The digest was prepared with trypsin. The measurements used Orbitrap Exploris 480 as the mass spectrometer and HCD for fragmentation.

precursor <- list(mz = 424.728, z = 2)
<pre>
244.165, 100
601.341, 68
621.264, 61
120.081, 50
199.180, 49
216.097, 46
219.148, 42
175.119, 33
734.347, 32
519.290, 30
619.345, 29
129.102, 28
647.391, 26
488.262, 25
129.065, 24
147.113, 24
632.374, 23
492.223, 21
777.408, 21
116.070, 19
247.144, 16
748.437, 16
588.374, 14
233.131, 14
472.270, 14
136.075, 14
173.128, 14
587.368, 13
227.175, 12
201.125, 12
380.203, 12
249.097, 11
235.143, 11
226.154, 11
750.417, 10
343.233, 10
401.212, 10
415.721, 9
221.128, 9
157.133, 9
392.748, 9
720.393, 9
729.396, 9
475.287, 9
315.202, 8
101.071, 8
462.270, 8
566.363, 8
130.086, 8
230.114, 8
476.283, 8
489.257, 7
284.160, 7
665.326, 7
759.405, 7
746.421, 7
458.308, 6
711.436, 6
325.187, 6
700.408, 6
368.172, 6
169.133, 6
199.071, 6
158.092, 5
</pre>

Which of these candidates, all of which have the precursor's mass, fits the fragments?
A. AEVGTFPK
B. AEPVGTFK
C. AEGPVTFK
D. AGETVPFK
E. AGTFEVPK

AGTFEVPK, option E. Ion types: b and y; matched: 3 for A, 2 for B, 2 for C, 4 for D and 9 for E.

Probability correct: 0.99
Ion assignments: 147.113 y1, 244.165 y2, 343.233 y3, 472.270 y4, 619.345 y5, 720.393 y6, 777.408 y7, 129.065 b2, 230.114 b3, 129.102 y1-H2O, 130.086 y1-NH3, 226.154 y2-H2O, 601.341 y5-H2O, 759.405 y7-H2O, 380.203 y7-H2O^2, 101.071 a2, 415.721 precursor-H2O^2, 120.081 F immonium
Probable co-eluting peptide: TNIGFAPK [z=2] - 216.097 b2, 315.202 y3, 462.270 y4, 519.290 y5, 632.374 y6, 746.421 y7